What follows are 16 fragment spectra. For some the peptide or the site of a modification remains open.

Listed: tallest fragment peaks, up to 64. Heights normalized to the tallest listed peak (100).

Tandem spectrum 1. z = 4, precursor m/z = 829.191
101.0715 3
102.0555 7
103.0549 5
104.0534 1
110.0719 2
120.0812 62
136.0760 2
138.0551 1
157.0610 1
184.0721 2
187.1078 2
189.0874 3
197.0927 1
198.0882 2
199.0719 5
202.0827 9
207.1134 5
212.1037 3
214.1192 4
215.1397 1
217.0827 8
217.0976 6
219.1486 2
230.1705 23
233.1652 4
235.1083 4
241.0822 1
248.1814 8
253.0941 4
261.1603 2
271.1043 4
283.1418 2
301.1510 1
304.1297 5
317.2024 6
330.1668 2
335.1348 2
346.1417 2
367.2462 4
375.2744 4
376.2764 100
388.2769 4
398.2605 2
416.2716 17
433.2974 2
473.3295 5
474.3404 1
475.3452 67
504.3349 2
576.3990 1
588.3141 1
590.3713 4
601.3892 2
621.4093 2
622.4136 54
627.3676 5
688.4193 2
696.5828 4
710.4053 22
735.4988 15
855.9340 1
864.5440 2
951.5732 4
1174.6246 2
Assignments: -
ID: not identified

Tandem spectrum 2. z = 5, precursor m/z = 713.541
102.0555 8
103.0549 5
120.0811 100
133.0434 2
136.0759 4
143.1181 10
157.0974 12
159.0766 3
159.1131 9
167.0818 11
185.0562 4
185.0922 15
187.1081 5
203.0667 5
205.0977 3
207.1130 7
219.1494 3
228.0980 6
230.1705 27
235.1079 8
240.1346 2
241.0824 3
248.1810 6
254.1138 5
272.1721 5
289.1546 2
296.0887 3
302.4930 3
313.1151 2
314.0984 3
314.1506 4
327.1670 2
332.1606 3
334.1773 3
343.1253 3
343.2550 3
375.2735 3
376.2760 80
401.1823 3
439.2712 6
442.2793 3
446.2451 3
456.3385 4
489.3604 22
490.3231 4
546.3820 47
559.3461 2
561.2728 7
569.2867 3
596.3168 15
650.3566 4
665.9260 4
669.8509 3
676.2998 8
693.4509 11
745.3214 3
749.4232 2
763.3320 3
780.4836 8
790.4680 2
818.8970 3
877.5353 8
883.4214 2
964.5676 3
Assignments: -
ID: unassigned

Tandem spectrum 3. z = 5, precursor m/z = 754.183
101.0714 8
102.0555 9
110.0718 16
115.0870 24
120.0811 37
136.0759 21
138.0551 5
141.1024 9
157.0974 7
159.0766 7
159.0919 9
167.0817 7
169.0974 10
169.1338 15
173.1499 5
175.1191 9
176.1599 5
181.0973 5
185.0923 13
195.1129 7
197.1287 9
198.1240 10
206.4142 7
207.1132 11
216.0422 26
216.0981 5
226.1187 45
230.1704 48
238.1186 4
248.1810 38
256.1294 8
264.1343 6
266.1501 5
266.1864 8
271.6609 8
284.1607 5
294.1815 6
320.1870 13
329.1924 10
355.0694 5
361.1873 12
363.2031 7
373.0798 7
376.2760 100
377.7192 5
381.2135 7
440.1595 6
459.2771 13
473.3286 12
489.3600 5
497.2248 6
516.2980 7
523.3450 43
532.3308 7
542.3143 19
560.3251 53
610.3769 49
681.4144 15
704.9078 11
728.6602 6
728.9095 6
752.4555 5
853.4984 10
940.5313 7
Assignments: -
ID: no confident match

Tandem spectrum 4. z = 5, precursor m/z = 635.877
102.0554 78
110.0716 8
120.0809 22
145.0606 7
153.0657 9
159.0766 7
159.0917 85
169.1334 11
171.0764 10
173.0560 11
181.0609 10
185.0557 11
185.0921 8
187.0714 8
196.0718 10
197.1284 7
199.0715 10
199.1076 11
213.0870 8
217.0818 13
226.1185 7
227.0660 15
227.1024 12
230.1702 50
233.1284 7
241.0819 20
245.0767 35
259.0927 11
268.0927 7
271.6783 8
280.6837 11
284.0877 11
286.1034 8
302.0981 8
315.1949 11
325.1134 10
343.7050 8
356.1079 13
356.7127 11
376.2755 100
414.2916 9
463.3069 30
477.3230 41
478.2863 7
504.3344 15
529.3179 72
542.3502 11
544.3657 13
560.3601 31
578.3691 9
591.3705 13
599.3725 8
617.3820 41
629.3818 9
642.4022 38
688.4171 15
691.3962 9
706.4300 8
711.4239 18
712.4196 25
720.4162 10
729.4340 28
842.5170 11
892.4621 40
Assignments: -
ID: unassigned

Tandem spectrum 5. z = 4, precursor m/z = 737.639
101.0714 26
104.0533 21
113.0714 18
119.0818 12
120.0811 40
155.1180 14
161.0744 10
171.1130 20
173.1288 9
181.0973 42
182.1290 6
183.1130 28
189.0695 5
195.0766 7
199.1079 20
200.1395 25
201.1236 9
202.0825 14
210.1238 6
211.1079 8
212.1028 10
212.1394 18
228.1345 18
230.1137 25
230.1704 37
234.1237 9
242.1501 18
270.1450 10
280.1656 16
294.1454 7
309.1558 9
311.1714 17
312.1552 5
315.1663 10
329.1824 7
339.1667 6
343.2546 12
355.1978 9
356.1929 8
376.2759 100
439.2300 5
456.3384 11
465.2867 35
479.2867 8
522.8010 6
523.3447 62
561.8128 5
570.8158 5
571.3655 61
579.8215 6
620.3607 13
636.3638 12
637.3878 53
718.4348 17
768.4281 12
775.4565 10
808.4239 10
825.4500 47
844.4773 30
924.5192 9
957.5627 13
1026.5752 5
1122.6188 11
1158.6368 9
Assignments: 376.2759 (y1+ +K[+229.1629]); 523.3447 (y2+ +F); 637.3878 (y3+ +N); 768.4281 (y4+ +M); 825.4500 (y5+ +G); 924.5192 (y6+ +V); 1122.6188 (y8+ +PT); 561.8128 (y8++); 343.2546 (b1+ +[+229.1629]-L); 456.3384 (b2+ +L); 571.3655 (b3+ +D); 718.4348 (b4+ +F); 775.4565 (b5+ +G); 620.3607 (y3-NH3+); 808.4239 (y5-NH3+); 844.4773 (b6-H3PO4+); 957.5627 (b7-H3PO4+); 1158.6368 (b9-H3PO4+); 161.0744 (internal-GM-CO); 171.1130 (internal-PT-CO); 173.1288 (internal-LS-CO); 181.0973 (internal-PT-H2O); 183.1130 (internal-LS-H2O); 189.0695 (internal-GM); 199.1079 (internal-PT); 200.1395 (internal-NL-CO); 201.1236 (internal-LS); 202.0825 (internal-SN); 212.1028 (internal-TQ-H2O); 228.1345 (internal-NL); 230.1137 (internal-TQ); 242.1501 (internal-LQ); 311.1714 (internal-QVT-H2O); 315.1663 (internal-LSN); 329.1824 (internal-QVT); 355.1978 (internal-PTVG); 356.1929 (internal-NLQ); 101.0714 (imm(Q)); 104.0533 (imm(M)); 120.0811 (imm(F)); 230.1704 (intact tag)
ID: [+229.1629]-LLDFGS[+79.9663]LSNLQVTQPTVGMNFK[+229.1629]
P(correct): 95%
Monoisotopic mass: 2946.5332 Da
Protein match: Small ribosomal subunit protein eS17 (RPS17, P08708)
Residues: 108-129

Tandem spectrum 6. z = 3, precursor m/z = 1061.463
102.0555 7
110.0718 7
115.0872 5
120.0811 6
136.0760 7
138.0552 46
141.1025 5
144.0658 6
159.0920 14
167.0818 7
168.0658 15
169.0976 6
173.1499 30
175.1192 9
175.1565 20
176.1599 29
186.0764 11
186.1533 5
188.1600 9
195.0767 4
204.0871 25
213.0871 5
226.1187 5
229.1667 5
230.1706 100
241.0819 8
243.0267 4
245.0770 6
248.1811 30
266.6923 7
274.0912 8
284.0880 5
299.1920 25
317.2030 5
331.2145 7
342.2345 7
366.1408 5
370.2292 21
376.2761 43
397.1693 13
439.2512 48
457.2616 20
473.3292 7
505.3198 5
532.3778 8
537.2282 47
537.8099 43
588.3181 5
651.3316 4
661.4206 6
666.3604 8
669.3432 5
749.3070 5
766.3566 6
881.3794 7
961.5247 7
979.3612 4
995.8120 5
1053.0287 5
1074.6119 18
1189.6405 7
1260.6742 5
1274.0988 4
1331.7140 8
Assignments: 376.2761 (y1+ +K[+229.1629]); 532.3778 (y2+ +R); 266.6923 (y2++); 661.4206 (y3+ +E); 331.2145 (y3++); 961.5247 (y6+ +GNE); 1074.6119 (y7+ +L); 537.8099 (y7++); 1189.6405 (y8+ +D); 1260.6742 (y9+ +A); 1331.7140 (y10+ +A); 666.3604 (y10++); 1053.0287 (y17++); 1274.0988 (y21++); 397.1693 (b1+ +[+229.1629]-S[+79.9663]); 370.2292 (b2-H3PO4+); 537.2282 (b3-H3PO4+); 749.3070 (b5-H3PO4+); 979.3612 (b7-H3PO4+); 102.0555 (imm(E)); 159.0920 (imm(W)); 230.1706 (intact tag)
ID: [+229.1629]-S[+79.9663]AS[+79.9663]PDDDLGSSNWEAADLGNEERK[+229.1629] with an M+1 precursor
P(correct): 98%
Monoisotopic mass: 3180.3692 Da
Protein match: Small acidic protein (SMAP, O00193)
Residues: 15-38

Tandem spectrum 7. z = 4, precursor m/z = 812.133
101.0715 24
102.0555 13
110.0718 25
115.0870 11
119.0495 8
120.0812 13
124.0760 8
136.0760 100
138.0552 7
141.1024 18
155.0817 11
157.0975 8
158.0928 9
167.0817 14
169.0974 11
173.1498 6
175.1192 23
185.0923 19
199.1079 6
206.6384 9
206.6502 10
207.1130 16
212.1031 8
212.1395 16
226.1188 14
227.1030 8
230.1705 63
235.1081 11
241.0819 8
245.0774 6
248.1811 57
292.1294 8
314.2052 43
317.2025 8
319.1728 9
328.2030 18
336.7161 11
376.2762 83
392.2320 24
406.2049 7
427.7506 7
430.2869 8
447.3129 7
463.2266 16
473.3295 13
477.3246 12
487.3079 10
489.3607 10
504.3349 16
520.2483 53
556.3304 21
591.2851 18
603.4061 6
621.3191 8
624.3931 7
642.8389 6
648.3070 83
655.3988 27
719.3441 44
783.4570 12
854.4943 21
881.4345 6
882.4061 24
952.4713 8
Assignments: -
ID: none found

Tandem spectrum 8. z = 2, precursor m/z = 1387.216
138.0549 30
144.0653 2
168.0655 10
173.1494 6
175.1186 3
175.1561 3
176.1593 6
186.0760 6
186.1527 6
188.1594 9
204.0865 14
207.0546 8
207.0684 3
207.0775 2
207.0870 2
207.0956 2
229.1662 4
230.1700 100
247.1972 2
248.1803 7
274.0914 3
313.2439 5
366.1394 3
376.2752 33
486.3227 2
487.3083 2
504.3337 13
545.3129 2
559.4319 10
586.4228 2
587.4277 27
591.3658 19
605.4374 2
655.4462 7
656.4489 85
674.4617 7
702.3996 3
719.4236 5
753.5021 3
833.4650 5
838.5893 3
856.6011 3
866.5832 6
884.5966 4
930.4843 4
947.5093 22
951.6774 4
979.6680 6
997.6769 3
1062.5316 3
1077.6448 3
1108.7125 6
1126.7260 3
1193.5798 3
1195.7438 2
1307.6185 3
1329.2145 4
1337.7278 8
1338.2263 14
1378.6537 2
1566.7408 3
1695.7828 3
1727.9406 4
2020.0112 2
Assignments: -
ID: unassigned

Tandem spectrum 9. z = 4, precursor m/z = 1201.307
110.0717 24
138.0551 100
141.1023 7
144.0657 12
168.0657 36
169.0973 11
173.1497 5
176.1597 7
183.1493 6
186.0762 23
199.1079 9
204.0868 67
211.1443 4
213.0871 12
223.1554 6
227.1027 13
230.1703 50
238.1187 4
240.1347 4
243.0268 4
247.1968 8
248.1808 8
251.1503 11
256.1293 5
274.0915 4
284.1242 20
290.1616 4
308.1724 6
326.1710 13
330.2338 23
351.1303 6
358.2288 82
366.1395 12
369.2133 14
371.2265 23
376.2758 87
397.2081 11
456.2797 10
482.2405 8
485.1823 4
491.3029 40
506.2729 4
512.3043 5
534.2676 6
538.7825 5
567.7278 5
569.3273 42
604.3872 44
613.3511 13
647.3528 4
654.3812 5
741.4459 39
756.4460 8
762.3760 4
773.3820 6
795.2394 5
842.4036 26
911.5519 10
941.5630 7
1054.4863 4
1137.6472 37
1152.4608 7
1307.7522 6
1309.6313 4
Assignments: -
ID: no confident match

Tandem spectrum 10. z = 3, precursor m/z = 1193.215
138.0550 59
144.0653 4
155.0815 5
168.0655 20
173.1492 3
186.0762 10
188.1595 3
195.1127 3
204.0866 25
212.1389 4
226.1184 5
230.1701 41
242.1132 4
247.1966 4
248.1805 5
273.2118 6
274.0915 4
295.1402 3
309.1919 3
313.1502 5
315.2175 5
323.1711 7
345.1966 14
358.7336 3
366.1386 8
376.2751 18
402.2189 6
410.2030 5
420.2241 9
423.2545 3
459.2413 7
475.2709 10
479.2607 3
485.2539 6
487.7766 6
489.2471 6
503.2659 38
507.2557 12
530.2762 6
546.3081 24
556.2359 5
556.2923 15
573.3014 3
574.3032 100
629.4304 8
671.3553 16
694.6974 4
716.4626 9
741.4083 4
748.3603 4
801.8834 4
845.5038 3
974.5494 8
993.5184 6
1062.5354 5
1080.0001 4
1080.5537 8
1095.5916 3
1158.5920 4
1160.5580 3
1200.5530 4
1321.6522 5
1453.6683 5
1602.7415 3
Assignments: -
ID: unidentified

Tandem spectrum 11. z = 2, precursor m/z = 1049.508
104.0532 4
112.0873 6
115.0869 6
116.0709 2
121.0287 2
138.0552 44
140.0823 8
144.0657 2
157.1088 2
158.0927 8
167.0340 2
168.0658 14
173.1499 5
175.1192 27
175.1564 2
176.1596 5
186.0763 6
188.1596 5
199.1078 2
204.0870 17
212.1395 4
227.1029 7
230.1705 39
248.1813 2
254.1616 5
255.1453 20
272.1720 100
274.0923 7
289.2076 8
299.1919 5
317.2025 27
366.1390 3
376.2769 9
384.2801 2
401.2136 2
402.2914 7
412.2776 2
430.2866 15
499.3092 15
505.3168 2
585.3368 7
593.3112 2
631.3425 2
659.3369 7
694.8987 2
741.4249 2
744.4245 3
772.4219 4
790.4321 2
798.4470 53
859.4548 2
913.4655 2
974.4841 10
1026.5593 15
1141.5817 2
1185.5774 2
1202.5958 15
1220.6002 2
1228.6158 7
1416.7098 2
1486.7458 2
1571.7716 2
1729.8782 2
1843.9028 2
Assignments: 175.1192 (y1+ +R); 272.1720 (y2+ +P); 401.2136 (y3+ +E); 585.3368 (y5+ +AL); 741.4249 (y7+ +GV); 798.4470 (y8+ +G); 1026.5593 (y10+ +LD); 1141.5817 (y11+ +D); 1228.6158 (y12+ +S); 317.2025 (b1+ +[+229.1629]-S); 430.2866 (b2+ +L); 157.1088 (y1-H2O+); 158.0927 (y1-NH3+); 254.1616 (y2-H2O+); 255.1453 (y2-NH3+); 412.2776 (b2-H2O+); 499.3092 (b3-H3PO4+); 659.3369 (b4-H3PO4+); 772.4219 (b5-H3PO4+); 859.4548 (b6-H3PO4+); 974.4841 (b7-H3PO4+); 1202.5958 (b9-H3PO4+); 1486.7458 (b13-H3PO4+); 289.2076 (a1+); 402.2914 (a2+); 199.1078 (internal-EP-CO); 227.1029 (internal-EP); 112.0873 (imm(R-NH3)); 230.1705 (intact tag)
ID: [+229.1629]-SLS[+79.9663]C[+57.0215]LSDLDGGVALEPR
P(correct): 95%
Monoisotopic mass: 2097.0016 Da
Protein match: Protein phosphatase 1 regulatory subunit 3D (PPP1R3D, O95685)
Residues: 23-39

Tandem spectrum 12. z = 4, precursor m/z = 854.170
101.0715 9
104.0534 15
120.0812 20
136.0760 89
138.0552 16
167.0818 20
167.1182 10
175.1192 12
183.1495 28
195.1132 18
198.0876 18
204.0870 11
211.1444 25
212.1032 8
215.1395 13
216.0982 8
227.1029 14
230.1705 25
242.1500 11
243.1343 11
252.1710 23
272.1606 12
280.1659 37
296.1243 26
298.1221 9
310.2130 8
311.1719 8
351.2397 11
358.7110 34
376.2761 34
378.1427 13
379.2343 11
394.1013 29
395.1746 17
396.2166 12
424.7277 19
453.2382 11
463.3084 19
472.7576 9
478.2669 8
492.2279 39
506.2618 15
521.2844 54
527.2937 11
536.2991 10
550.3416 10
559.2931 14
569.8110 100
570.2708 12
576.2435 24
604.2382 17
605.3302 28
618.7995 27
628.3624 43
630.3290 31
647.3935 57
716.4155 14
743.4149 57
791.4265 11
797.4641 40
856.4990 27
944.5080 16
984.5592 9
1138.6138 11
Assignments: -
ID: none found

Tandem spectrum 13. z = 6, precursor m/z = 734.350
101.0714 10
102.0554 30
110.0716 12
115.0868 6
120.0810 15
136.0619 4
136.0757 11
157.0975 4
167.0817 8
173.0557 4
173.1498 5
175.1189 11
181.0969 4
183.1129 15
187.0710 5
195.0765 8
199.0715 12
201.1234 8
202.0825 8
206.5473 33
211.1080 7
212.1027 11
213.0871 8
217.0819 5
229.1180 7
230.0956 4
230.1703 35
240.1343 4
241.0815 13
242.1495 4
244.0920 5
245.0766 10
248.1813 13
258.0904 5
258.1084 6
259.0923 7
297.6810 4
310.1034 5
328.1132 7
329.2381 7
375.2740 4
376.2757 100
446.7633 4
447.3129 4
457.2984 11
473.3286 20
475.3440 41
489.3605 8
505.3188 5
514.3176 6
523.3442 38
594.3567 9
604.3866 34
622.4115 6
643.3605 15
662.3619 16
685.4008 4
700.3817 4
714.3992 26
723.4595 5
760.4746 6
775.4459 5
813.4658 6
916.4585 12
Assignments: -
ID: unknown

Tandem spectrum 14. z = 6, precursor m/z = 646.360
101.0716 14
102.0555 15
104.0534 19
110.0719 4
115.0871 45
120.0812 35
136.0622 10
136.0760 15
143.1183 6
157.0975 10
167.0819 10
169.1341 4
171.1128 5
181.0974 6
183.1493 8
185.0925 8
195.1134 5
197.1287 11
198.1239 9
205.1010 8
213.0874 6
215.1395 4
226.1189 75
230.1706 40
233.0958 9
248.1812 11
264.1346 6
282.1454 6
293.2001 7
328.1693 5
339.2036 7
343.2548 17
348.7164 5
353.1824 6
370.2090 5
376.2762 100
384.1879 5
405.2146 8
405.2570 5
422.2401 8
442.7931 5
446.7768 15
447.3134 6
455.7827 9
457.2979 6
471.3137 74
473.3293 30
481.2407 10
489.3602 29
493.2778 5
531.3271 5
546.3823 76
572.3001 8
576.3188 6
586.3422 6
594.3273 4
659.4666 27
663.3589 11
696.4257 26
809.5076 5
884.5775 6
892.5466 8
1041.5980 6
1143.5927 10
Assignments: -
ID: unidentified

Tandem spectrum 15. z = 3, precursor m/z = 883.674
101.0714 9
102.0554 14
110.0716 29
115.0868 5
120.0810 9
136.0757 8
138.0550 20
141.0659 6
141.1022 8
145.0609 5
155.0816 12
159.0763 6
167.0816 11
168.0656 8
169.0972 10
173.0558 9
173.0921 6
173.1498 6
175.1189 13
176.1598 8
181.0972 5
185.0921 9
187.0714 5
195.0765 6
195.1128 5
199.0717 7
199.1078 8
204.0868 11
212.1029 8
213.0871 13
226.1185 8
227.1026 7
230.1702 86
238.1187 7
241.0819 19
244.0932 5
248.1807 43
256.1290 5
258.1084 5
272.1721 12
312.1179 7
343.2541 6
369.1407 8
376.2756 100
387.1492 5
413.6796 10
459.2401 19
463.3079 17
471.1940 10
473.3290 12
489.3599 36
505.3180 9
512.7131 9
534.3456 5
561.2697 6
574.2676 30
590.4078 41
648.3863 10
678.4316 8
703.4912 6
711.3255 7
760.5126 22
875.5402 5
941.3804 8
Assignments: -
ID: unassigned

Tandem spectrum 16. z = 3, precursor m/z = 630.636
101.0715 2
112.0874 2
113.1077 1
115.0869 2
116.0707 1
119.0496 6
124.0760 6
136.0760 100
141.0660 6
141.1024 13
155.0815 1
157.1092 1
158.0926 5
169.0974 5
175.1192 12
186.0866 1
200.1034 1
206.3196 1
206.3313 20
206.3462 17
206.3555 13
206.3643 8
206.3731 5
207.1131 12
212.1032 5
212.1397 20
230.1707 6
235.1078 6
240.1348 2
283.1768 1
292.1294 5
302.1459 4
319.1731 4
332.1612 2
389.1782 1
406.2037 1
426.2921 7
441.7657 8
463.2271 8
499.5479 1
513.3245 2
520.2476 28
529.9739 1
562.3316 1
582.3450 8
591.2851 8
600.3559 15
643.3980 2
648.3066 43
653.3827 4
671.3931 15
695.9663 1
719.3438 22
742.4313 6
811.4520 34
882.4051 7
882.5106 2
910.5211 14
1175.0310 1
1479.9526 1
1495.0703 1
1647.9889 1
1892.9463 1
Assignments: 175.1192 (y1+ +R); 319.1731 (y3+ +GS); 406.2037 (y4+ +S); 463.2271 (y5+ +G); 520.2476 (y6+ +G); 591.2851 (y7+ +A); 648.3066 (y8+ +G); 719.3438 (y9+ +A); 882.4051 (y10+ +Y); 426.2921 (b2+ +[+229.1629]-PV); 513.3245 (b3+ +S); 600.3559 (b4+ +S); 671.3931 (b5+ +A); 742.4313 (b6+ +A); 157.1092 (y1-H2O+); 158.0926 (y1-NH3+); 302.1459 (y3-NH3+); 389.1782 (y4-NH3+); 582.3450 (b4-H2O+); 653.3827 (b5-H2O+); 811.4520 (b7-H3PO4+); 910.5211 (b8-H3PO4+); 643.3980 (a5+); 186.0866 (internal-GAG); 200.1034 (internal-AGA); 207.1131 (internal-YA-CO); 235.1078 (internal-YA); 292.1294 (internal-YAG); 112.0874 (imm(R-NH3)); 136.0760 (imm(Y)); 230.1707 (intact tag)
ID: [+229.1629]-PVSSAAS[+79.9663]VYAGAGGSGSR
P(correct): 99%
Monoisotopic mass: 1888.8883 Da
Protein match: Keratin, type I cytoskeletal 18 (KRT18, P05783)
Residues: 28-45

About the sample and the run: Sampled organism(s): Homo sapiens. Note that the instrument was Q Exactive.